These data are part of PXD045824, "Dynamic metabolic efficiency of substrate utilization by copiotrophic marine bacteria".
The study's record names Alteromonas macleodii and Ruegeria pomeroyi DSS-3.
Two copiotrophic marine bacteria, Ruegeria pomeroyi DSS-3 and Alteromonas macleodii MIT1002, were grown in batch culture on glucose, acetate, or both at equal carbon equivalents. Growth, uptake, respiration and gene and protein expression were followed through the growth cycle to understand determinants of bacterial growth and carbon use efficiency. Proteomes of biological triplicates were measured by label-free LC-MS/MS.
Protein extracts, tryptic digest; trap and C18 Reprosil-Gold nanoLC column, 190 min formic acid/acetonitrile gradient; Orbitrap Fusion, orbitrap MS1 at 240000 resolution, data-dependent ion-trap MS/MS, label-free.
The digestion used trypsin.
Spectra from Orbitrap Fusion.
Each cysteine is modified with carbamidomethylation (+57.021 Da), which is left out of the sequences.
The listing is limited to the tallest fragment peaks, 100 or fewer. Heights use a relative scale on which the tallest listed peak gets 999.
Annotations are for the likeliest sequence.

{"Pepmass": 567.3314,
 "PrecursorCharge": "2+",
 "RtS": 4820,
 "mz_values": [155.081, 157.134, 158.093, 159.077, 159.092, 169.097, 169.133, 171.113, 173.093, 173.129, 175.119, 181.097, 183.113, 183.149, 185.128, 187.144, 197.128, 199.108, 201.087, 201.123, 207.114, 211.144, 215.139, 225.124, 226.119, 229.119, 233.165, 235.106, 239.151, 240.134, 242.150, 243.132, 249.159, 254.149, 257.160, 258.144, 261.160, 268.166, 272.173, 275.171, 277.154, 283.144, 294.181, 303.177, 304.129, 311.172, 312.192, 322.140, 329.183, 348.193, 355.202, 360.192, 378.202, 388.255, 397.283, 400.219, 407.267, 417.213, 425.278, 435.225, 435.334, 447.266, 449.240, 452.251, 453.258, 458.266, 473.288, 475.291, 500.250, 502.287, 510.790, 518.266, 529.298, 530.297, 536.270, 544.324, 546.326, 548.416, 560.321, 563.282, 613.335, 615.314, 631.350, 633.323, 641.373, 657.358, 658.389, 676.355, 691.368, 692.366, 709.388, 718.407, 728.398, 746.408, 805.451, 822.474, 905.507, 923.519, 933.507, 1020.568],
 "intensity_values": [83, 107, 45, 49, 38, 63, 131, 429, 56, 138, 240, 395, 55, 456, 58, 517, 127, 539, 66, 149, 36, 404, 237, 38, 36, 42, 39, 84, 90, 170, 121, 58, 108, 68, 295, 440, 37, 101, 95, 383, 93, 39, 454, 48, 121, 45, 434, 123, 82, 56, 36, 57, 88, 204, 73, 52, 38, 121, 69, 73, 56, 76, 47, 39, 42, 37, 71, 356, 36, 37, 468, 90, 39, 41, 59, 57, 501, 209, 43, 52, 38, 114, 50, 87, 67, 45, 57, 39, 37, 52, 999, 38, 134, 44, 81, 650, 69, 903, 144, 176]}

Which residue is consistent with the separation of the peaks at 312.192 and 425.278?
The difference is 113.086, which corresponds to leucine or isoleucine (L/I), residue mass 113.084.

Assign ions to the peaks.
275.171  y2
388.255  y3
475.291  y4
546.326  y5
709.388  y6
822.474  y7
923.519  y8
1020.568  y9
510.790  y9 2+
211.144  b2
312.192  b3
425.278  b4
746.408  b7
257.160  y2-H2O
258.144  y2-NH3
458.266  y4-NH3
529.298  y5-NH3
692.366  y6-NH3
805.451  y7-NH3
905.507  y8-H2O
453.258  y8-H2O 2+
294.181  b3-H2O
407.267  b4-H2O
728.398  b7-H2O
183.149  a2
397.283  a4
159.077  internal-AS
171.113  internal-PT-CO
173.129  internal-SI-CO
181.097  internal-PT-H2O
183.113  internal-SI-H2O
187.144  internal-TL-CO
197.128  internal-TL-H2O
199.108  internal-PT
201.123  internal-SI
207.114  internal-YA-CO
215.139  internal-TL
235.106  internal-YA
242.150  internal-IQ
249.159  internal-LY-CO
277.154  internal-LY
304.129  internal-YAS-H2O
311.172  internal-SIQ-H2O
322.140  internal-YAS
329.183  internal-SIQ
348.193  internal-LYA
360.192  internal-TLY-H2O
378.202  internal-TLY
400.219  internal-ASIQ
435.225  internal-LYAS
449.240  internal-TLYA
633.323  internal-PTLYAS

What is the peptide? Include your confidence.
LPTLYASIQK - 99%